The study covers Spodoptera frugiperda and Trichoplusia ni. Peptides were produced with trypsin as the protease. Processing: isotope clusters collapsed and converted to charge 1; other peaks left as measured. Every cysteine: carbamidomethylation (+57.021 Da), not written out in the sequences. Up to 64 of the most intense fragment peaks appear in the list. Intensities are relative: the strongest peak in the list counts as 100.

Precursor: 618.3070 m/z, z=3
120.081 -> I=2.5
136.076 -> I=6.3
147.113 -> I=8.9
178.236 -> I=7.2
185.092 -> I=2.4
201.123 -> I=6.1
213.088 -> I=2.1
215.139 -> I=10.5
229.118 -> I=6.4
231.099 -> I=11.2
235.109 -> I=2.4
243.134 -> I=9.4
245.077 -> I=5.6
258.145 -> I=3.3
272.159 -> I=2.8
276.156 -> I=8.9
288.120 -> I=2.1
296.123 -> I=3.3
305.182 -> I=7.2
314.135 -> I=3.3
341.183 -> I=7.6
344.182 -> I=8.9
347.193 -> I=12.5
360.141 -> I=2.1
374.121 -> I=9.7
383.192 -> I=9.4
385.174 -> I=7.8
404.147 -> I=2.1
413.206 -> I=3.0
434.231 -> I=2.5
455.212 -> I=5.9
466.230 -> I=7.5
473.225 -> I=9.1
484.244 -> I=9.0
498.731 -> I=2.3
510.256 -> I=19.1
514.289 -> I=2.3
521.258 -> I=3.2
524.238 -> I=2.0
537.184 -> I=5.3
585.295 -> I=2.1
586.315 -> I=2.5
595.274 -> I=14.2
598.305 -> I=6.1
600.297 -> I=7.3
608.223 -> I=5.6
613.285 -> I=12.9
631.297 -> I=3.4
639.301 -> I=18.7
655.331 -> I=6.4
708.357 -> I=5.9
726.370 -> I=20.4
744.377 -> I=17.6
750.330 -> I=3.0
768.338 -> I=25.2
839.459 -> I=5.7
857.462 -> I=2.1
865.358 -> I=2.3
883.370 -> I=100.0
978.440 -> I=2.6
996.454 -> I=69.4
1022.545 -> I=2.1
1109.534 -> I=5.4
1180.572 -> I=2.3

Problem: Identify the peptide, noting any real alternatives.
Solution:
#1 LETEISAILDEEYAEK (prob. 99%)

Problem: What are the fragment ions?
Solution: 147.11 (y1) | 276.16 (y2) | 347.19 (y3) | 510.26 (y4) | 639.30 (y5) | 768.34 (y6) | 883.37 (y7) | 996.45 (y8) | 498.73 (y8++) | 1109.53 (y9) | 1180.57 (y10) | 243.13 (b2) | 344.18 (b3) | 473.23 (b4) | 586.32 (b5) | 744.38 (b7) | 857.46 (b8) | 258.15 (y2-H2O) | 750.33 (y6-H2O) | 865.36 (y7-H2O) | 978.44 (y8-H2O) | 455.21 (b4-H2O) | 655.33 (b6-H2O) | 726.37 (b7-H2O) | 839.46 (b8-H2O) | 215.14 (a2) | 201.12 (internal IS) | 213.09 (internal ET-H2O) | 229.12 (internal LD) | 231.10 (internal ET) | 235.11 (internal YA) | 245.08 (internal DE) | 272.16 (internal ISA) | 360.14 (internal ETE) | 374.12 (internal DEE) | 537.18 (internal DEEY) | 136.08 (Imm-Y)

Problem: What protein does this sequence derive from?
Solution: RNA helicase (LOC113494385, A0A7E5VJX0, Trichoplusia ni), residues 560 to 575 (other genes whose proteins hold it: 1).

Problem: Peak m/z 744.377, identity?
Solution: The signal at m/z 744.377 is annotated b7: the first 7 residues (LETEISA), charge 1+.